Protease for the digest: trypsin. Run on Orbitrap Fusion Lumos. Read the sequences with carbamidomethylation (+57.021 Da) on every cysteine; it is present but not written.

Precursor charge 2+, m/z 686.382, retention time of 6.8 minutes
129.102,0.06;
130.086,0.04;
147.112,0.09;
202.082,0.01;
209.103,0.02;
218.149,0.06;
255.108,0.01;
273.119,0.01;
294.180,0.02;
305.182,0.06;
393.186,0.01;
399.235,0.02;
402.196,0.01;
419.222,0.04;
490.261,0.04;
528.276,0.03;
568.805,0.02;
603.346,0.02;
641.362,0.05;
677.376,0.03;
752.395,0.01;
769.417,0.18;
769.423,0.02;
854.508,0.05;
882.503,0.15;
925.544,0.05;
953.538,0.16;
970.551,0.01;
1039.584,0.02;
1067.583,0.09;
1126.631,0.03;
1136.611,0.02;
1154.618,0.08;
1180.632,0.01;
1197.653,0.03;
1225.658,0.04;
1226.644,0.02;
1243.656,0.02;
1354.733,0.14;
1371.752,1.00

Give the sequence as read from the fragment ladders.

Given a precursor m/z of 686.382 and a charge of 2+, the neutral mass equals 1370.749 Da.

y ladder from the C-terminus, baseline water + proton = 19.018:
y1 147.112: +128.094 = K
y2 218.149: +71.037 = A
y3 305.182: +87.033 = S
y4 419.222: +114.040 = N
y5 490.261: +71.039 = A
y6 603.346: +113.085 = L/I
MH+ exceeds the last y ion by 768.41, corresponding to a stretch that the mass alone does not identify

b series, N-terminal end first, starting from the mass of a proton (1.007):
b 399.235: +398.228 = a stretch that the mass alone does not identify
b 528.276: +129.041 = E
b 641.362: +113.086 = L/I
b 769.417: +128.055 = Q
b 882.503: +113.086 = L/I
b 953.538: +71.035 = A
b 1067.583: +114.045 = N
b 1154.618: +87.035 = S
b 1225.658: +71.040 = A
Whole peptide (MH+, less water) minus the last b ion: 128.09 = K

Partial sequence: [398.228]ELQLANSAK. L stands for leucine or isoleucine, which have the same mass.

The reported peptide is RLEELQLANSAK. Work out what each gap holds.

RLE weighs 398.228, for the gap of 398.228.
Whole peptide: calculated 1370.752 Da, measured 1370.749.

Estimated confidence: 99%
Ions assigned: y1-18 (129.10), y1-17 (130.09), y1 (147.11), int(NS) (202.08), y2 (218.15), int(ANS-18) (255.11), int(ANS) (273.12), y3 (305.18), b3 (399.24), y4-17 (402.20), y4 (419.22), y5 (490.26), b4 (528.28), b10-18^2 (568.81), y6 (603.35), b5 (641.36), parent-18^2 (677.38), b6-17 (752.40), b6 (769.42), a7 (854.51), b7 (882.50), a8 (925.54), b8 (953.54), a9 (1039.58), b9 (1067.58), b10-18 (1136.61), b10 (1154.62), y11-18 (1197.65), b11 (1225.66), parent (1371.75)